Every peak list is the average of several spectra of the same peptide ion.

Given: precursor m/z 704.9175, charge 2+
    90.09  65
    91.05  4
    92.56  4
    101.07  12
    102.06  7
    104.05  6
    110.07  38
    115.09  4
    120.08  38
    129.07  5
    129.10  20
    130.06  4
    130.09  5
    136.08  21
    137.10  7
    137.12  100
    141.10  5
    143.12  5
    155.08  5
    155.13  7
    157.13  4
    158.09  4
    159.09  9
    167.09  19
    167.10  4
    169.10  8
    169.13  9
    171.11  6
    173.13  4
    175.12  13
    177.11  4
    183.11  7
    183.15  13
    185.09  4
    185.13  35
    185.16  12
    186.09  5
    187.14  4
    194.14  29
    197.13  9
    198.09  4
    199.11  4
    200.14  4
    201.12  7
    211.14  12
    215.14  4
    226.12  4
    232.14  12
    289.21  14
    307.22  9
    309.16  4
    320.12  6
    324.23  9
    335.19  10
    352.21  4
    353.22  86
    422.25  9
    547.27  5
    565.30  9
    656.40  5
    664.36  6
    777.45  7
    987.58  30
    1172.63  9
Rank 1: GK(+8.01)IDPILVPDPAR(+10.01) (very strong, 99%)
Calculated monoisotopic mass: 1407.8205 Da; Intensity explained: 29%; Bonds covered: 8 of 12; Protein: UDP-N-acetylmuramate--L-alanine ligase (murC, P17952); Location: 433-445
Annotated peaks: 177.11 [b2-NH3], 185.13 [y1], 194.14 [b2], 289.21 [b3-H2O], 307.22 [b3], 324.23 [PIL internal], 353.22 [y3], 422.25 [b4], 565.30 [y5], 664.36 [y6], 777.45 [y7], 987.58 [y9]

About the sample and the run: Species: Escherichia coli. Acquired with HCD fragmentation.